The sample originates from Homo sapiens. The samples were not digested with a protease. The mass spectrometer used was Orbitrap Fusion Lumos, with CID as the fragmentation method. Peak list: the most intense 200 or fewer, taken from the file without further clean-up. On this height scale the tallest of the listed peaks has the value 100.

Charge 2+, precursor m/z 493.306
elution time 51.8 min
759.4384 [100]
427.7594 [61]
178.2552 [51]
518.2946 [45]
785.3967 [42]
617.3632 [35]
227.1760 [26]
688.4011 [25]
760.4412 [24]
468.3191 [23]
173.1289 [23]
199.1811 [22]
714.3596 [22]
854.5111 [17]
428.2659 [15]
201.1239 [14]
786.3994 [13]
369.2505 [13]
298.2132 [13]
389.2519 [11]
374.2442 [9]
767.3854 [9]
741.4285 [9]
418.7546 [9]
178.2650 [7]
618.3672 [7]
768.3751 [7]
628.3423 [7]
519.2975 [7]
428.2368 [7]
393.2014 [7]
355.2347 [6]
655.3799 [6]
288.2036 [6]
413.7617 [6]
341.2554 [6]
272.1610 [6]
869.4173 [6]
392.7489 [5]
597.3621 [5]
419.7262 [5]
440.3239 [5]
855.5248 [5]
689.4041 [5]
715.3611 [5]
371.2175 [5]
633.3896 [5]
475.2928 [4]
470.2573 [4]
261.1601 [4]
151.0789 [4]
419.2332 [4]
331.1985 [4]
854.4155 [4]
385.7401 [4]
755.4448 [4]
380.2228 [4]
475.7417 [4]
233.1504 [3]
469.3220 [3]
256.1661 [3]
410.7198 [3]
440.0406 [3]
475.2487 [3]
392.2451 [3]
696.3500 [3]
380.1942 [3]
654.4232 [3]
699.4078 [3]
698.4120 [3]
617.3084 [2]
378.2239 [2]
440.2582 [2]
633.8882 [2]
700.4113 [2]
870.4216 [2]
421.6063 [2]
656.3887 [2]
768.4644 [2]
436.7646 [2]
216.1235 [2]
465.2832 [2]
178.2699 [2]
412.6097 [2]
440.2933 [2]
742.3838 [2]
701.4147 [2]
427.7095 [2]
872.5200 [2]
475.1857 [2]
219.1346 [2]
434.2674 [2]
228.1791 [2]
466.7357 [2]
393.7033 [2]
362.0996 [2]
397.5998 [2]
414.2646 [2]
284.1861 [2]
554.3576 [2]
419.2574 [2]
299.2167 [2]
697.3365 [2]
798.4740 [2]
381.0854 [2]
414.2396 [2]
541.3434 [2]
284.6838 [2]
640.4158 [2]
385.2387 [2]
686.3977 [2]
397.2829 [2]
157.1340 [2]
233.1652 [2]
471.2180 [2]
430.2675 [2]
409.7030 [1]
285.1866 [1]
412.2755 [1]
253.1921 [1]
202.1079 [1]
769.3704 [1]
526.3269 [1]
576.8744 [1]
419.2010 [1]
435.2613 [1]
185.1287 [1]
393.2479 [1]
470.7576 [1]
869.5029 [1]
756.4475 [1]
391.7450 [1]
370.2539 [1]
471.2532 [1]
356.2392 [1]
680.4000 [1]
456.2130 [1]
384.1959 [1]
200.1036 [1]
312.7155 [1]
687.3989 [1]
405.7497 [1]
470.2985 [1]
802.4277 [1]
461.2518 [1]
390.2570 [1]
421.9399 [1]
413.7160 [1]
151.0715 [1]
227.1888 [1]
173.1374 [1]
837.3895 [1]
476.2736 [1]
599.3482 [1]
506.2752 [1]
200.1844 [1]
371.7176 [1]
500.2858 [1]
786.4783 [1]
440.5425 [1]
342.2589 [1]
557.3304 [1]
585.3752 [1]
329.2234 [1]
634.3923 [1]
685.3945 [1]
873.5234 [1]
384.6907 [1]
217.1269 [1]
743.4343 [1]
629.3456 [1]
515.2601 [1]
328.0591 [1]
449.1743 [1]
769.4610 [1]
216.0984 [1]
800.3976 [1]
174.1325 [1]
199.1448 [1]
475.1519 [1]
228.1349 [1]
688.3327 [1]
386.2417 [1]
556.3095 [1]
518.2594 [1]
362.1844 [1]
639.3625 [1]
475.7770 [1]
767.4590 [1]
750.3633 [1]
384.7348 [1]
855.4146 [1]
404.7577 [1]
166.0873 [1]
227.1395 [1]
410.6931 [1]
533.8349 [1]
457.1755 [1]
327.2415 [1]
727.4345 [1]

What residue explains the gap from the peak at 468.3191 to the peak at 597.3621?
The gap amounts to 129.0430; the matching residue is glutamate (E) at residue mass 129.0426.

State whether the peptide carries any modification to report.
No, there is none to report.

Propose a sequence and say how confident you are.
ILAAVETRL
Chance of being right: 99%

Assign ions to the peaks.
- y2, 288.2036
- y3, 389.2519
- y4, 518.2946
- y5, 617.3632
- y6, 688.4011
- y7, 759.4384
- y7^2, 380.2228
- y8, 872.5200
- y8^2, 436.7646
- b2, 227.1760
- b3, 298.2132
- b4, 369.2505
- b5, 468.3191
- b6, 597.3621
- b7, 698.4120
- b8, 854.5111
- b8^2, 427.7594
- y4-18, 500.2858
- y5-18, 599.3482
- y7-18, 741.4285
- y7-18^2, 371.2175
- b7-18, 680.4000
- b8-18^2, 418.7546
- a2, 199.1811
- a4, 341.2554
- a5, 440.3239
- int. LA-28, 157.1340
- int. LA, 185.1287
- int. LAA, 256.1661
- int. LAAV, 355.2347
- a2 iso1, 200.1844
- b2 iso1, 228.1791
- b3 iso1, 299.2167
- a4 iso1, 342.2589
- int. LAAV iso1, 356.2392
- b4 iso1, 370.2539
- y7-18^2 iso1, 371.7176
- y3 iso1, 390.2570
- b8-18^2 iso1, 419.2574
- b5 iso1, 469.3220
- y4 iso1, 519.2975
- y5 iso1, 618.3672
- y6 iso1, 689.4041
- y7 iso1, 760.4412
- y8 iso1, 873.5234
Another precursor seems to contribute: SLAPHFNSL/2 at m/z 493.26, with b2 201.1239, y2 219.1346, b3 272.1610, b5 506.2752, y5 617.3084, y6 714.3596, b7 767.3854, y7 785.3967, b8 854.4155